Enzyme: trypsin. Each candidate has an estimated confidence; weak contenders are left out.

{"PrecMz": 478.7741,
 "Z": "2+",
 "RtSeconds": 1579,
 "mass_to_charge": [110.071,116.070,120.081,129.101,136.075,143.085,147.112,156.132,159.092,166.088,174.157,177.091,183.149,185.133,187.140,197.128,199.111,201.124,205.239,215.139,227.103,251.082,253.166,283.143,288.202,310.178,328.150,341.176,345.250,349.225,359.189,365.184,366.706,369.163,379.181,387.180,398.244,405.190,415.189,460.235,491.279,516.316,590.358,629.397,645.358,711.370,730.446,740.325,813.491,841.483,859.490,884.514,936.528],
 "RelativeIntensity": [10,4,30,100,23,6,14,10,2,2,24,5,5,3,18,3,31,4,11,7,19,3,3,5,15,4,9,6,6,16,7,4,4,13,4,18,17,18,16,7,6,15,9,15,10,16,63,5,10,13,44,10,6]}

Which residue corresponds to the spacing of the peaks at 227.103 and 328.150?
The observed gap, 101.047, agrees with the residue mass of threonine (T), 101.048.

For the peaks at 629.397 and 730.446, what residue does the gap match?
Gap: 101.049 | Match: threonine (T) | Residue mass: 101.048

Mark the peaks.
  199.111 a2
  227.103 b2
  288.202 y2
  328.150 b3
  516.316 y4
  629.397 y5
  730.446 y6
  841.483 y7-H2O
  859.490 y7

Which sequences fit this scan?
PETLVELR
Conf.: 0.98
Other contenders: none

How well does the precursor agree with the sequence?
Taking 478.7742 as the calculated m/z, the error equals -0.2 ppm.

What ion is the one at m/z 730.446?
m/z 730.446 is y6: the last 6 residues (TLVELR), charge 1+.

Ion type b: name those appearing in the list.
b2 and b3.

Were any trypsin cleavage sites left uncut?
Missed cleavages: none.